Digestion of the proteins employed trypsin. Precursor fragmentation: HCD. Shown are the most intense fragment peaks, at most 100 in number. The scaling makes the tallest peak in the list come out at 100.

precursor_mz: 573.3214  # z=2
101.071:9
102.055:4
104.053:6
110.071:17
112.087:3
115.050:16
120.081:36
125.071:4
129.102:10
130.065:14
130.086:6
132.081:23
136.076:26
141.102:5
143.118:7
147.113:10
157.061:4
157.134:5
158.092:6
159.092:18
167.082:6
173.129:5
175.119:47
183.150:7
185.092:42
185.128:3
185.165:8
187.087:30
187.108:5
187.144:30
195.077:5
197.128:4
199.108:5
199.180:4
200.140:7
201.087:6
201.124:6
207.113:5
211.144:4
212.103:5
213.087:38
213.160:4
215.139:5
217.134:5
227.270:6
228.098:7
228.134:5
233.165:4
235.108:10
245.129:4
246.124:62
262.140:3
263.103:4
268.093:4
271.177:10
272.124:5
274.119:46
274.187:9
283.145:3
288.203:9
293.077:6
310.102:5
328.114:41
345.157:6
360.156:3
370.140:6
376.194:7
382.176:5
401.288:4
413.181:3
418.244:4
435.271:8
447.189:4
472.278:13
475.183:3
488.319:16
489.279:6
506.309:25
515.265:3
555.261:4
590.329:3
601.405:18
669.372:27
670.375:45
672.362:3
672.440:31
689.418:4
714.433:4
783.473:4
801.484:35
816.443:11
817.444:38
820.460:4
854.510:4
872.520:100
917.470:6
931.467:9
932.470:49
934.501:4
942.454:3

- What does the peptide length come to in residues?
  It contains 10 residues.

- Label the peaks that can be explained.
  175.119: y1, 288.203: y2, 401.288: y3, 488.319: y4, 601.405: y5, 672.440: y6, 801.484: y7, 872.520: y8, 274.119: b2, 345.157: b3, 158.092: y1-17, 271.177: y2-17, 783.473: y7-18, 854.510: y8-18, 246.124: a2, 272.124: internal-AEA, 102.055: immonium E, 112.087: immonium R-17, 159.092: immonium W

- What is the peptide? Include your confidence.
  SWAEAISLLR
How sure: 0.99
Close rivals: none in contention

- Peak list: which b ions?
  b2 and b3.

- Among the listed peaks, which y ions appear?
  y1, y2, y3, y4, y5, y6, y7 and y8.

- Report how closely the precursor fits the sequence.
  The theoretical m/z is 573.3193, which gives an error of +3.7 ppm.

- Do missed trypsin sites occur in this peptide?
  None were missed.